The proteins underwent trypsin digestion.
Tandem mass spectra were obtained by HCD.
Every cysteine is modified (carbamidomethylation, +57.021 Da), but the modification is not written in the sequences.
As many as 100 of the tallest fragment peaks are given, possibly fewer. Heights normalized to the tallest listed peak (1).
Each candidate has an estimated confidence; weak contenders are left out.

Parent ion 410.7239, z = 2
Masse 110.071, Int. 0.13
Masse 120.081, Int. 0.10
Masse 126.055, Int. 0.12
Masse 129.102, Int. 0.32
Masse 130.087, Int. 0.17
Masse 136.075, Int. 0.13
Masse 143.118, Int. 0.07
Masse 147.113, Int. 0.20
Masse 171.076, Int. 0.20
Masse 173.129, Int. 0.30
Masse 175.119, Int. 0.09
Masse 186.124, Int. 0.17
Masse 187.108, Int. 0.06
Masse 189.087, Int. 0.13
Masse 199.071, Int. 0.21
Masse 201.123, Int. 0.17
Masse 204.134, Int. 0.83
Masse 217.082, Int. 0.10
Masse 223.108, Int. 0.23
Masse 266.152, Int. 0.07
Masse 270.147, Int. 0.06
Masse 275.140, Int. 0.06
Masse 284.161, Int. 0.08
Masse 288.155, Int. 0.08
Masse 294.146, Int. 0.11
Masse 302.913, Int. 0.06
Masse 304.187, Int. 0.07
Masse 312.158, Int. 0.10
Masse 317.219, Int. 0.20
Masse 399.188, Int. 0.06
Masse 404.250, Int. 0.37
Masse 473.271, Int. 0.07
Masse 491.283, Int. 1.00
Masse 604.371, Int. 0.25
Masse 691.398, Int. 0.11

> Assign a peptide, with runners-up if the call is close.
ESLSSIGK (confidence 0.99)

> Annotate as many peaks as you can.
* 147.113 = y1
* 204.134 = y2
* 317.219 = y3
* 404.250 = y4
* 491.283 = y5
* 604.371 = y6
* 691.398 = y7
* 217.082 = b2
* 129.102 = y1-H2O
* 130.087 = y1-NH3
* 186.124 = y2-H2O
* 187.108 = y2-NH3
* 473.271 = y5-H2O
* 199.071 = b2-H2O
* 312.158 = b3-H2O
* 399.188 = b4-H2O
* 189.087 = a2
* 173.129 = internal-SL-CO
* 201.123 = internal-SL
* 270.147 = internal-SLS-H2O
* 288.155 = internal-SLS

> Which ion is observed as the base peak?
For m/z 491.283, the assignment is y5: the last 5 residues (SSIGK), charge 1+.

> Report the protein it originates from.
Protein FAM136A (Fam136a, Q9CR98, Mus musculus), residues 131 to 138.

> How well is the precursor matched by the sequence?
The error is -0.7 ppm, given a calculated m/z of 410.7242.